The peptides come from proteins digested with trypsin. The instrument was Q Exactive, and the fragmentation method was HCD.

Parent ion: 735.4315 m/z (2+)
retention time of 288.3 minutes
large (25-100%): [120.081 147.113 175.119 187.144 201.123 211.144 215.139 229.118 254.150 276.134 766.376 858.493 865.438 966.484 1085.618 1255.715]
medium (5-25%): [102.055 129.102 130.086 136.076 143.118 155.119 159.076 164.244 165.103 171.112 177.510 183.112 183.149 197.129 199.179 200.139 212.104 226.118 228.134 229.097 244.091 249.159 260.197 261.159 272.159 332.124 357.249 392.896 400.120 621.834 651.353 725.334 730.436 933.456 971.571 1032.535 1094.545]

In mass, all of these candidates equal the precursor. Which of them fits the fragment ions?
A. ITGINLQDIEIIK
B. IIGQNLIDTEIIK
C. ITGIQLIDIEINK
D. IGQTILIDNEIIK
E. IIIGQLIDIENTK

The answer is A. Matches among the b and y ions: 9 for A, 2 for B, 6 for C, 3 for D and 1 for E.

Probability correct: 99%
Assignments: 102.055 immonium E, 129.102 y1-18, 130.086 y1-17, 147.113 y1, 187.144 a2, 197.129 b2-18, 215.139 b2, 254.150 b3-18, 260.197 y2, 272.159 b3, 730.436 y6, 858.493 y7, 971.571 y8, 1085.618 y9, 1255.715 y11
Looks chimeric with: DLFQTVDLYEAR (2+), giving 175.119 y1, 229.118 b2, 766.376 y6, 865.438 y7, 966.484 y8, 1094.545 y9